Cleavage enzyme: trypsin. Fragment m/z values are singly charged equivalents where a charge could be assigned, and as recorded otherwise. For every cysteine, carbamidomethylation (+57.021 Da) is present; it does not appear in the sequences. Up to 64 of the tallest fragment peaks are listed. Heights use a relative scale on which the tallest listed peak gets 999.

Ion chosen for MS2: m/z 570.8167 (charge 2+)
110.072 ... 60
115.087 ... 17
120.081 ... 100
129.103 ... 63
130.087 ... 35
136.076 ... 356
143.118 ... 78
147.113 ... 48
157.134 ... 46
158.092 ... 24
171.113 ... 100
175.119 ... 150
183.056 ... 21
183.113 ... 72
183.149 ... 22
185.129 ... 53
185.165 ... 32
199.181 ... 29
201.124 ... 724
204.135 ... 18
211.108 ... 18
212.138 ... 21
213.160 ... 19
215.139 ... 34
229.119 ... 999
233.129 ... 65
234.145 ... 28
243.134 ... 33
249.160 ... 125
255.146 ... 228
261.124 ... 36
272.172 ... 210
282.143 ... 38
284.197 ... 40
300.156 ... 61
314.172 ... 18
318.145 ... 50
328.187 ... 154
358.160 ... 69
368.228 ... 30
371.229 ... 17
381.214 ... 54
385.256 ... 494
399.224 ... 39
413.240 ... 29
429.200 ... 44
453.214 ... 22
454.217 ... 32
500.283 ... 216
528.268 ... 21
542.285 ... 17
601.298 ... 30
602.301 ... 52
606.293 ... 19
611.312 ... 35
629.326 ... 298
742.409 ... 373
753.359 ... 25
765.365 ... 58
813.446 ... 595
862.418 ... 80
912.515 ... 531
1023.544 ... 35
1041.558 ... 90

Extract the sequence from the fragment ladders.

The precursor ion at m/z 570.8167 carries charge 2+, so its neutral mass is 1139.619 Da.

y series, reading in from the C-terminus, initial value water plus a proton (19.018):
y1 175.119: +156.101 = R
y2 272.172: +97.053 = P
y3 385.256: +113.084 = L/I
y4 500.283: +115.027 = D
y5 629.326: +129.043 = E
y6 742.409: +113.083 = L/I
y7 813.446: +71.037 = A
y8 912.515: +99.069 = V
y9 1041.558: +129.043 = E
Taking the last y ion from MH+ leaves 99.07 = V

We read the b series from the N-terminus, starting from a proton (1.007):
b2 229.119: +228.112 = a gap that could be D + L/I, or E + V, or M + P
b3 328.187: +99.068 = V
b4 399.224: +71.037 = A

We match the spectrum to VEVALEDLPR, calculated mass 1139.619 Da. Telling L from I takes more than these masses.

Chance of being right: 99%
Assigned peaks: int. VA-CO 143.12, int. AL-CO 157.13, y1-NH3+ 158.09, int. VA 171.11, y1+ 175.12, int. AL 185.13, a2+ 201.12, b2-H2O+ 211.11, int. LE-CO 215.14, b2+ 229.12, int. LE 243.13, y2-NH3+ 255.15, y2+ 272.17, int. EVA-H2O 282.14, int. VAL 284.20, int. EVA 300.16, int. ALE 314.17, b3+ 328.19, int. LED 358.16, y3-NH3+ 368.23, a4+ 371.23, b4-H2O+ 381.21, y3+ 385.26, b4+ 399.22, int. EVAL 413.24, int. ALED 429.20, y4+ 500.28, y5-H2O+ 611.31, y5+ 629.33, y6+ 742.41, y7+ 813.45, y8+ 912.52, y9-H2O+ 1023.54, y9+ 1041.56